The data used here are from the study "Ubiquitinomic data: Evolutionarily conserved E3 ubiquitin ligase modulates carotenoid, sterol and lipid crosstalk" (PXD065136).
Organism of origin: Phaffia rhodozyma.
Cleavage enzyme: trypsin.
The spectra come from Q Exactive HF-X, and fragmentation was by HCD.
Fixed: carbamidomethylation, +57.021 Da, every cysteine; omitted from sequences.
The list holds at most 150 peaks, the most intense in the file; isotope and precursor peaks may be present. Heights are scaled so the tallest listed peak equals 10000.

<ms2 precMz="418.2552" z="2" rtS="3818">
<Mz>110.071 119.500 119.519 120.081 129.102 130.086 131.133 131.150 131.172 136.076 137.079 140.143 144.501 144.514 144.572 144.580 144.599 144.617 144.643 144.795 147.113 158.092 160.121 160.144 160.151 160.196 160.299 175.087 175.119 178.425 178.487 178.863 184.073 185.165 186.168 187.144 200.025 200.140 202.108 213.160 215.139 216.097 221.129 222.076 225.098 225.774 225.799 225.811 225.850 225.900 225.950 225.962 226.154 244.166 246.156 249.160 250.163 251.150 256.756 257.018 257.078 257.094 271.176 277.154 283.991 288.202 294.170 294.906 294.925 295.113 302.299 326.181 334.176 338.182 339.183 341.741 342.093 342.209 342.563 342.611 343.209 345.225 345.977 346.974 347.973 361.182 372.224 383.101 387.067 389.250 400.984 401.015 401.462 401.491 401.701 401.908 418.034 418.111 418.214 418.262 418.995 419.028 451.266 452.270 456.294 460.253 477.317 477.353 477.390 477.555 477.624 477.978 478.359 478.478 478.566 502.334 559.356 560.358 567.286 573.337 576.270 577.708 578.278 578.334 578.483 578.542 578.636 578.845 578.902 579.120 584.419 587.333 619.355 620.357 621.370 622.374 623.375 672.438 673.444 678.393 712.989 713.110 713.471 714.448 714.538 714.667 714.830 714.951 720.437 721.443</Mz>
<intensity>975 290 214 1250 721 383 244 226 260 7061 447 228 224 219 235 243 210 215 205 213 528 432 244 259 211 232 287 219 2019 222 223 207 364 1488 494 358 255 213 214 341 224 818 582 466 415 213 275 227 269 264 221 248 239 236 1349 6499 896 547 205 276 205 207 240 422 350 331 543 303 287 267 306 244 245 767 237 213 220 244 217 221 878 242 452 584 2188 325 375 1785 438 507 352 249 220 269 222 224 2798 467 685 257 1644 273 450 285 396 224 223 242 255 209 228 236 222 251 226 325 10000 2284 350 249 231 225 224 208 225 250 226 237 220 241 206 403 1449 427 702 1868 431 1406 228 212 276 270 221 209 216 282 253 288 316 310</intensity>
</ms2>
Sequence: YIGITLR - confident, 99%
Error: -0.6 ppm; Intensity explained: 39%; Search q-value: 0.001; From protein: Large ribosomal subunit protein bL27m (A0A0F7SPS7); Protein's organism: Phaffia rhodozyma; Neutral mass: 834.496 Da; Order not shown by the fragments: none
Ions assigned:
m/z 559.356: y5
m/z 136.076: Imm-Y
m/z 249.160: a2
m/z 560.358: y5 M+1
m/z 175.119: y1
m/z 672.438: y6
m/z 250.163: a2 M+1
m/z 389.250: y3
m/z 137.079: Imm-Y M+1
m/z 158.092: y1-NH3
m/z 277.154: b2
m/z 372.224: y3-NH3
m/z 187.144: int. IT-CO
m/z 288.202: y2
m/z 502.334: y4
m/z 334.176: b3
m/z 271.176: y2-NH3
m/z 673.444: y6 M+1
m/z 215.139: int. IT